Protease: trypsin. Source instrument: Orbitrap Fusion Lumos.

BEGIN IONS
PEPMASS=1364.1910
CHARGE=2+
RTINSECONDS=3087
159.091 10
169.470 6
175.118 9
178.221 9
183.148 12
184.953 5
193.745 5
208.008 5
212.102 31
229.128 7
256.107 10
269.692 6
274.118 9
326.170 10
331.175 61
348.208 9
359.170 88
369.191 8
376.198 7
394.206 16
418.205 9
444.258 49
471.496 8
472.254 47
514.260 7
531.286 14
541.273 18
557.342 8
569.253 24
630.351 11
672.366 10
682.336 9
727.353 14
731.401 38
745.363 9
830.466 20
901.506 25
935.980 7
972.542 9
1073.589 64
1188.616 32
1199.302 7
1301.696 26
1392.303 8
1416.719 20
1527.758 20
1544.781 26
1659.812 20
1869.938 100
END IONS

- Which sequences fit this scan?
    WSLPGGFIPIDQDIDTAAVTVLNER, probability 99%

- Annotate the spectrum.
  y17 1869.938; internal-PGGF 359.170; y10 1073.589; internal-PGGFI 472.254; y6 731.401; y11 1188.616; internal-PGG 212.102; y12 1301.696; y14 1544.781; y8 901.506; internal-PIDQD 569.253; y13 1416.719; y14-NH3 1527.758; y7 830.466; y15 1659.812; b5 541.273; y4 531.286; b7-H2O 727.353; y5 630.351; immonium W 159.091; internal-PID 326.170; b2-H2O 256.107; b7 745.363; y9 972.542; b2 274.118; y3 418.205; internal-PIDQDI 682.336; y1 175.118; b3-H2O 369.191; y4-NH3 514.260

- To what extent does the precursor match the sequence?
  Theory gives m/z 1364.2030; the error is then -8.8 ppm.

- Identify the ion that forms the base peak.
  The peak at m/z 1869.938 is the ion y17, which here means the last 17 residues (PIDQDIDTAAVTVLNER), charge 1+.

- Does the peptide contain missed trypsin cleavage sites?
  The peptide contains none.